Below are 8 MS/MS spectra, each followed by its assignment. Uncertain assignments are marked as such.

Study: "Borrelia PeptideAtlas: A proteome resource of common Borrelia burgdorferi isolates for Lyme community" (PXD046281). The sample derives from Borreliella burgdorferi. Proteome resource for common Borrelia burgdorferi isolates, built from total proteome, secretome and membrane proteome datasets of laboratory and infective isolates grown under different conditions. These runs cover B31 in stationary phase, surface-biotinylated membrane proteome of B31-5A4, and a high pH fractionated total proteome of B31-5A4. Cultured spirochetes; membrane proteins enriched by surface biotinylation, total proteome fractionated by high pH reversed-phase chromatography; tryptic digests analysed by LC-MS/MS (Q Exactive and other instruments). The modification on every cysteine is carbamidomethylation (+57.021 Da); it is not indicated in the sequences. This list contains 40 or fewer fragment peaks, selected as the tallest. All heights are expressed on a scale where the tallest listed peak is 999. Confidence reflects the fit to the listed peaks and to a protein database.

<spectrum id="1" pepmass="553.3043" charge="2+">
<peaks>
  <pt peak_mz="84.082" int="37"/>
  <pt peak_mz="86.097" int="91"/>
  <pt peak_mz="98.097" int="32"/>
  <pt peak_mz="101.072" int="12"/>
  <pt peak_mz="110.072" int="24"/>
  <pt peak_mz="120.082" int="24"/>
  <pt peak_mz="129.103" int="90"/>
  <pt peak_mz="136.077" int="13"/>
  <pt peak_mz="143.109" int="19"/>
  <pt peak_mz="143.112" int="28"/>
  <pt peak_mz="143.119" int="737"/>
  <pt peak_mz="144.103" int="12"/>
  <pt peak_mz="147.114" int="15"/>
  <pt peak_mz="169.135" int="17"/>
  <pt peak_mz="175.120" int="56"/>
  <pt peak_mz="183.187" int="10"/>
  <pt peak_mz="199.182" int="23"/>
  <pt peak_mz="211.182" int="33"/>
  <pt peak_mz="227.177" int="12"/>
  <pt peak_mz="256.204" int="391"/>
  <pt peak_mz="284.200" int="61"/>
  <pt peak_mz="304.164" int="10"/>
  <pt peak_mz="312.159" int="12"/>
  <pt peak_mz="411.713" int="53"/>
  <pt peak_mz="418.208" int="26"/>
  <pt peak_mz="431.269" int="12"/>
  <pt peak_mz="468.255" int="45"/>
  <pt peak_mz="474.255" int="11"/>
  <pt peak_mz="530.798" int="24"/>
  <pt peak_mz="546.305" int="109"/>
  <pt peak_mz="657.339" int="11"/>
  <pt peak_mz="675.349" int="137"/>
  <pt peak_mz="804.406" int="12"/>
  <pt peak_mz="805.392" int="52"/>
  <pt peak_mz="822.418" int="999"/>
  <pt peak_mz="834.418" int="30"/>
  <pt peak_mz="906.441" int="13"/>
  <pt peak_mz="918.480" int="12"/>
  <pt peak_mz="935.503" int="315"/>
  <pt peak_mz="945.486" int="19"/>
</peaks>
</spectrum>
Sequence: (+42.01)-KLFDHYIK
Certainty: near certain, 98%
Molecular formula: C54H80N12O13
Explained peaks: [(147.114, "y1"), (675.349, "y5"), (822.418, "y6"), (411.713, "y6++"), (935.503, "y7"), (468.255, "y7++"), (284.200, "b2"), (431.269, "b3"), (129.103, "y1-H2O"), (657.339, "y5-H2O"), (804.406, "y6-H2O"), (805.392, "y6-NH3"), (918.480, "y7-NH3"), (143.119, "a1"), (256.204, "a2"), (84.082, "immonium K-NH3"), (86.097, "immonium L/I"), (110.072, "immonium H"), (120.082, "immonium F"), (136.077, "immonium Y")]

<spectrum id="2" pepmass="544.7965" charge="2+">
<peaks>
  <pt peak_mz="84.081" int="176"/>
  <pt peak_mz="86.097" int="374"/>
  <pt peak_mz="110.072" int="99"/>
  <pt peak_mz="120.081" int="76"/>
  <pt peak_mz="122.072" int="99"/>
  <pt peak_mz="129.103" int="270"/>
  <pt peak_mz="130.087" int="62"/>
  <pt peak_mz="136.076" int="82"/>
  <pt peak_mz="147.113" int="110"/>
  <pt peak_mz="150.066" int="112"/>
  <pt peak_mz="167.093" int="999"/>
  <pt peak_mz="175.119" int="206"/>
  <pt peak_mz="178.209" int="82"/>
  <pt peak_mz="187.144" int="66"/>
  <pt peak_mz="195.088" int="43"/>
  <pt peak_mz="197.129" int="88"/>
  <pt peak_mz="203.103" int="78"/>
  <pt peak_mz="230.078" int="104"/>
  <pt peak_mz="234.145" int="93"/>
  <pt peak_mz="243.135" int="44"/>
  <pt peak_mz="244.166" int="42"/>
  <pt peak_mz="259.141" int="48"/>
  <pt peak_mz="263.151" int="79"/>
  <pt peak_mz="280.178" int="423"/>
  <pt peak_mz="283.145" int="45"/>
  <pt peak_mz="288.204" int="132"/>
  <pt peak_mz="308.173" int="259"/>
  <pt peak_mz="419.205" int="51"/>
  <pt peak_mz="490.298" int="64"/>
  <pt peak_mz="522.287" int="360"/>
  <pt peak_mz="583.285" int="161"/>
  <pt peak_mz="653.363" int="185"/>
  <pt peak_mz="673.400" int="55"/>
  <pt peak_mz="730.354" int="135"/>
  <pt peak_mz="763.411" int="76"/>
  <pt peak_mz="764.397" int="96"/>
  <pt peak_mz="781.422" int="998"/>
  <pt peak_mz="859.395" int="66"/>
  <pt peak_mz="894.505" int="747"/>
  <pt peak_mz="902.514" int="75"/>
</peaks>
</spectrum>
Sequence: none found

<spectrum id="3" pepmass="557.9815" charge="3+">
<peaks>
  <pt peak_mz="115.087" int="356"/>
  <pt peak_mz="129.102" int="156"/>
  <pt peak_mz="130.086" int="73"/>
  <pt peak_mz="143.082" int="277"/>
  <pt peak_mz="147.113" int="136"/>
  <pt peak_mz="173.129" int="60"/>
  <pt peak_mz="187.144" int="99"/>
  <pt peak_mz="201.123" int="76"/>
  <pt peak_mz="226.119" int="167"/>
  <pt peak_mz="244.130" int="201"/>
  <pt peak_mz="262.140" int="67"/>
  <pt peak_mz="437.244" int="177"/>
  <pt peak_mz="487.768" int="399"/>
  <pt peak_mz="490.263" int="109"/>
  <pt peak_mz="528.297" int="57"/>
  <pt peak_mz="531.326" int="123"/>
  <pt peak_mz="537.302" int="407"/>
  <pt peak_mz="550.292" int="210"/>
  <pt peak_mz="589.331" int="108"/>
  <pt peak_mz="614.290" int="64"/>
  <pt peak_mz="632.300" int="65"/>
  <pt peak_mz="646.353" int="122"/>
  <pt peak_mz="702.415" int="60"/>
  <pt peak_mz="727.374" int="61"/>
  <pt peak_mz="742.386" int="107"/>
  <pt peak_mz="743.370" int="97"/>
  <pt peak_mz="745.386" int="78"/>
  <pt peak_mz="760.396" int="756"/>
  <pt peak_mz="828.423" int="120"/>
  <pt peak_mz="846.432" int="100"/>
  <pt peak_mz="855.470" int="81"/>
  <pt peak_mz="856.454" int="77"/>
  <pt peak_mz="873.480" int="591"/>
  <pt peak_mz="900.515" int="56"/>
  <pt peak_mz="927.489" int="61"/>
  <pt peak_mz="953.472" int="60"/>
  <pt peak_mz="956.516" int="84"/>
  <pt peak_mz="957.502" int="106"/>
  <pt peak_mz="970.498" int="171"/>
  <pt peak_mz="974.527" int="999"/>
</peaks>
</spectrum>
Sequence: none found

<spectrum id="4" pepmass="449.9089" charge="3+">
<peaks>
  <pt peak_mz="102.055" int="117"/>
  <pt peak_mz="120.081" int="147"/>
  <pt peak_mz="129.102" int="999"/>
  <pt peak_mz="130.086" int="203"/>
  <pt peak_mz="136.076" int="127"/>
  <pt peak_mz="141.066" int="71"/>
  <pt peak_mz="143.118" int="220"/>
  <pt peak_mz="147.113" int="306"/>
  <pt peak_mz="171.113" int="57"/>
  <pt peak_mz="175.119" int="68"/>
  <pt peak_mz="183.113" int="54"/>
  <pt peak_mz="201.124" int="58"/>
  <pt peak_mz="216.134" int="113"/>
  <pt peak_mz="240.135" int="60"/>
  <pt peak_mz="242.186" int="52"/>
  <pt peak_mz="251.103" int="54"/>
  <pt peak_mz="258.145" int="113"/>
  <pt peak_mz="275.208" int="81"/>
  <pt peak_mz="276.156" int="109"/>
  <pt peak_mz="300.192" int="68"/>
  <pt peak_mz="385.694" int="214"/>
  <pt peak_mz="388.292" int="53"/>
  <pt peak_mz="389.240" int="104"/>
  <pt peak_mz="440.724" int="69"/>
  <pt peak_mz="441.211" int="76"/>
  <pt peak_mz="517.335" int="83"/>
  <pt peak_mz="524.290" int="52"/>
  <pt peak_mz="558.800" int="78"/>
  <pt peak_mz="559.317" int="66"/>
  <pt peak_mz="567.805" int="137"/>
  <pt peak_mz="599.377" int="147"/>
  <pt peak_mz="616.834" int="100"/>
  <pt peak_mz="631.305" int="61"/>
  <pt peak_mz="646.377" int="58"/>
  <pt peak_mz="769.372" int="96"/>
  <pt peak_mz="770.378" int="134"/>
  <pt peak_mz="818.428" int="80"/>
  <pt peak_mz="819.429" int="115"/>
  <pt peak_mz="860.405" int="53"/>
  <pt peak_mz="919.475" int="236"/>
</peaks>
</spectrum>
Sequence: (+42.01)-GLSKSDAEELKK at M+1
Certainty: near certain, 99%
Molecular formula: C57H99N15O22
Explained peaks: [(147.113, "y1"), (275.208, "y2"), (388.292, "y3"), (517.335, "y4"), (646.377, "y5"), (919.475, "y8"), (524.290, "y9++"), (567.805, "y10++"), (258.145, "b5++"), (129.102, "y1-H2O"), (130.086, "y1-NH3"), (558.800, "y10-H2O++"), (102.055, "immonium E")]

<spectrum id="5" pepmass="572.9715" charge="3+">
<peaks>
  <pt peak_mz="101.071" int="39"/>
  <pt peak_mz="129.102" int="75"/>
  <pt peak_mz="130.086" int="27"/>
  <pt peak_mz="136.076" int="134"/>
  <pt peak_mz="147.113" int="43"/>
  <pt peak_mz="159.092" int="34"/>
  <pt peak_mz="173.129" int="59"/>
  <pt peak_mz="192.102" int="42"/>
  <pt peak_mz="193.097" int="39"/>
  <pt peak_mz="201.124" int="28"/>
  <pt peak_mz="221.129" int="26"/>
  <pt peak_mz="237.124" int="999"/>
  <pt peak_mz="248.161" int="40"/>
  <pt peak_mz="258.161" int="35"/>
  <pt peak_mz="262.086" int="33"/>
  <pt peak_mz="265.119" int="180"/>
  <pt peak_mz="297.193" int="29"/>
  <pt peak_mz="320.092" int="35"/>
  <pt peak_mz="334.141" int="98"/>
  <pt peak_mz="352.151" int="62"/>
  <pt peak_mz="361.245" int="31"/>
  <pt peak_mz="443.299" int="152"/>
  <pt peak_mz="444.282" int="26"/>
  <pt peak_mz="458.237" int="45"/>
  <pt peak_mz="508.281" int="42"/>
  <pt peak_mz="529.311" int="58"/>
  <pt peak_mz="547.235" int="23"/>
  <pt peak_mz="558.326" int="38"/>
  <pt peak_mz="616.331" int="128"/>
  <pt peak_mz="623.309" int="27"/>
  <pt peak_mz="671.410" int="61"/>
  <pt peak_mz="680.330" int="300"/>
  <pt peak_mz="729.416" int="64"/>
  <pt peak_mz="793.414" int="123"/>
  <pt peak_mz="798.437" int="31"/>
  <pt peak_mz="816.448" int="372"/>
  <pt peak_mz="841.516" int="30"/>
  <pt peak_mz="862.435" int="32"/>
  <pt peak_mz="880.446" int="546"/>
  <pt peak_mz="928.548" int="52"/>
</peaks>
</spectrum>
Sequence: unknown

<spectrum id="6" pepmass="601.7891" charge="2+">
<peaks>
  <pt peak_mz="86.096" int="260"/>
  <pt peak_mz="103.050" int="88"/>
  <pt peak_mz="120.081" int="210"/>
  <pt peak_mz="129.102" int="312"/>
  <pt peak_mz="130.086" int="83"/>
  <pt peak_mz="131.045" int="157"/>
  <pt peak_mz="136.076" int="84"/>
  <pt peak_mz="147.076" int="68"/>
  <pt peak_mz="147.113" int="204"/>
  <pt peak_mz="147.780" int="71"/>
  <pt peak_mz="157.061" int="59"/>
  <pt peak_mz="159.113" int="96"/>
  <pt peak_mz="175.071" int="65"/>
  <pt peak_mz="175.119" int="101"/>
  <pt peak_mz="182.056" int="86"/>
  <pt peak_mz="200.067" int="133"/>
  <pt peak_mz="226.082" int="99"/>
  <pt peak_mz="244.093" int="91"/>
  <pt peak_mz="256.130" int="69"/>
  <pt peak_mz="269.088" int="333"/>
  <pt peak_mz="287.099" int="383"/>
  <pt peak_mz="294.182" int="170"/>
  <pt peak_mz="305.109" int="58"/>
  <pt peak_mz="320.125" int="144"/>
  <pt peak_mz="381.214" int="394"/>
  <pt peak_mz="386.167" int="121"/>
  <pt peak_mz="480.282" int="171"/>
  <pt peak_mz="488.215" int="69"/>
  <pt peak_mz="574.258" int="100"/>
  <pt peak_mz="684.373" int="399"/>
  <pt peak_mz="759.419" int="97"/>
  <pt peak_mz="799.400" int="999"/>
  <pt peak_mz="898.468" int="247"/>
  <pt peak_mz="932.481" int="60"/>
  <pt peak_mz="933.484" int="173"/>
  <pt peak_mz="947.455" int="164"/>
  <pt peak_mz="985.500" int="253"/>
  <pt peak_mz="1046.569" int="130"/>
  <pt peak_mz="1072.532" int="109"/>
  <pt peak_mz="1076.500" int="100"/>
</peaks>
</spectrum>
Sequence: (+42.01)-SSSVDGFVSFK at M+1
Certainty: near certain, 99%
Molecular formula: C54H80N12O19
Explained peaks: [(147.113, "y1"), (294.182, "y2"), (381.214, "y3"), (480.282, "y4"), (684.373, "y6"), (799.400, "y7"), (898.468, "y8"), (985.500, "y9"), (1072.532, "y10"), (129.102, "y1-H2O"), (130.086, "y1-NH3"), (147.076, "internal-SS-CO"), (157.061, "internal-SS-H2O"), (175.071, "internal-SS"), (320.125, "internal-DGF"), (120.081, "immonium F")]

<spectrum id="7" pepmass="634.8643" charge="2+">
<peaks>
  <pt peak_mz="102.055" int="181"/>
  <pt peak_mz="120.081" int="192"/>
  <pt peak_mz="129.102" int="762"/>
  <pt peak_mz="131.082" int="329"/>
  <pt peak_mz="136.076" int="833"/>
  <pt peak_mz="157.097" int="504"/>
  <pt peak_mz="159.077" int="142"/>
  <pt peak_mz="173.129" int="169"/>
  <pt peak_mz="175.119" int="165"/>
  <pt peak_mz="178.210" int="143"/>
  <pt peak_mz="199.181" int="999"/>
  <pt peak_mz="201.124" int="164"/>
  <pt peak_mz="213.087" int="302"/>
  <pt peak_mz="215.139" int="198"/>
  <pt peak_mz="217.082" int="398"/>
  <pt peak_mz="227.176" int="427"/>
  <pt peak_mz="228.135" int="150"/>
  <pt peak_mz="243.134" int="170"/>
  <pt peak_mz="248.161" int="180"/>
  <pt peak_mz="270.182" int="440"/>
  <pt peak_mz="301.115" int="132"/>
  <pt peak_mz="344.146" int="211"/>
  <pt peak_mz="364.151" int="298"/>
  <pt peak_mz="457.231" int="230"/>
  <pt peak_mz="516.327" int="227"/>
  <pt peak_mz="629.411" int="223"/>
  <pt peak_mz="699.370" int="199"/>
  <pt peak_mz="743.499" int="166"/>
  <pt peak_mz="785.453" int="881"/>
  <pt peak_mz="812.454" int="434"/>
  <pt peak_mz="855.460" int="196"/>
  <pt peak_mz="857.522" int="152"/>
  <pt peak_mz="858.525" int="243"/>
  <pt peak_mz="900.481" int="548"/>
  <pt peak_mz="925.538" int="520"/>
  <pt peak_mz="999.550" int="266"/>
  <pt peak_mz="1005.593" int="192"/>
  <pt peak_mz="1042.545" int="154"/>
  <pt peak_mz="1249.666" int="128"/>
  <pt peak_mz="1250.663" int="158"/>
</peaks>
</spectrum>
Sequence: none found

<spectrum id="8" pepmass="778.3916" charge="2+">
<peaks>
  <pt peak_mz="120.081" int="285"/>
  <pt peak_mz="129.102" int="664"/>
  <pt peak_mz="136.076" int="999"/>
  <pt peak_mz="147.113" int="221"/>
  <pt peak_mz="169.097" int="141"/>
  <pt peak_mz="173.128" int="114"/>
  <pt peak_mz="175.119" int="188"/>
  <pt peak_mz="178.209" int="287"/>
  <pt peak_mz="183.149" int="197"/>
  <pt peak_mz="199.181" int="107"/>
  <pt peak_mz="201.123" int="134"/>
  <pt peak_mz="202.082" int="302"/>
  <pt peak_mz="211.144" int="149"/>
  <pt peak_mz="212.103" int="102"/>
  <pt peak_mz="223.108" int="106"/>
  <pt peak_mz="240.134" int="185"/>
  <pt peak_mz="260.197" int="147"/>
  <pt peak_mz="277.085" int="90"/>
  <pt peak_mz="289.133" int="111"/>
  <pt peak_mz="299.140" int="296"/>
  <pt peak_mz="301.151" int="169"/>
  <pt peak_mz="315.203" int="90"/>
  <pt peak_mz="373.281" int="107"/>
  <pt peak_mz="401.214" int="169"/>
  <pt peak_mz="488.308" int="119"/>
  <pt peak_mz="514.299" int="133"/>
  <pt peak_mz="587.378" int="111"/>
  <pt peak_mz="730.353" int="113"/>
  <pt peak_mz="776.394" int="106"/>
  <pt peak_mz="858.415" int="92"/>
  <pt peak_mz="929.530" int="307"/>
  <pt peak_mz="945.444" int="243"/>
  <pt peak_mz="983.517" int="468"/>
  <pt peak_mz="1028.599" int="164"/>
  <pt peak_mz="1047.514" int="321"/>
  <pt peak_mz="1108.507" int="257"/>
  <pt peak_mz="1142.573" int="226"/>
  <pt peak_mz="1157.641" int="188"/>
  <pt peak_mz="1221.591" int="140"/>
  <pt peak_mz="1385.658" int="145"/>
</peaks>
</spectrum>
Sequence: YSM(+15.99)EVDQVVDLLK at M+1
Certainty: near certain, 99%
Molecular formula: C68H111N15O24S
Explained peaks: [(147.113, "y1"), (260.197, "y2"), (373.281, "y3"), (488.308, "y4"), (587.378, "y5"), (929.530, "y8"), (1028.599, "y9"), (1157.641, "y10"), (129.102, "y1-H2O"), (223.108, "a2"), (136.076, "immonium Y")]